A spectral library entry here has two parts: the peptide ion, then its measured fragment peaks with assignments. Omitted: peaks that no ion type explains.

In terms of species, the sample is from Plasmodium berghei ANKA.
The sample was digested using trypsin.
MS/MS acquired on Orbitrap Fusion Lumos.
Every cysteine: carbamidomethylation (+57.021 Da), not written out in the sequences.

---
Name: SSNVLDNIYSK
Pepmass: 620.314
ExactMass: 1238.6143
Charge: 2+
mz: [129.1026,136.0756,147.0765,234.1457,289.1147,343.1625,397.2096,456.2497,624.3430,739.3633,852.4489,951.5180]
height: [117,113,170,172,211,310,262,170,123,392,999,160]
annotation: ["y1-H2O","immonium Y","a2","y2","b3","int. LDN","y3","int. LDNI","y5","y6","y7","y8"]
Match probability: 0.99

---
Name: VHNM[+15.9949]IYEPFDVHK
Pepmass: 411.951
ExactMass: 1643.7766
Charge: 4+
mz: [136.0759,147.1132,192.1244,237.1353,266.1621,284.1716,351.1788,360.1567,371.6987,383.2413,427.2143,498.2152,498.2688,611.2974,645.3393,742.3884]
height: [999,223,95,205,113,144,229,140,309,163,107,360,97,138,230,273]
annotation: ["immonium Y","y1","y3++","b2","y2-H2O","y2","b3","int. PFD","y6++","y3","y7-H2O++","b4","y4","b5","y5","y6"]
Match probability: 0.99

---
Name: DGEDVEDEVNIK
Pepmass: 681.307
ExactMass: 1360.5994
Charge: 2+
mz: [147.1134,173.0561,284.0883,302.0989,399.1145,417.1266,717.3817,846.4235,1060.5179]
height: [159,280,225,190,244,325,428,999,420]
annotation: ["y1","b2","b3-H2O","b3","b4-H2O","b4","y6","y7","y9"]
Match probability: 0.99

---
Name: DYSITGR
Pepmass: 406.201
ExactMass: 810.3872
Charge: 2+
mz: [88.0394,136.0759,175.1193,232.1417,251.1034,279.0988,316.1643,333.1891,348.1194,446.2731,533.3060]
height: [45,450,101,86,999,54,187,339,67,122,758]
annotation: ["a1","immonium Y","y1","y2","a2","b2","y3-NH3","y3","b3-H2O","y4","y5"]
Match probability: 0.99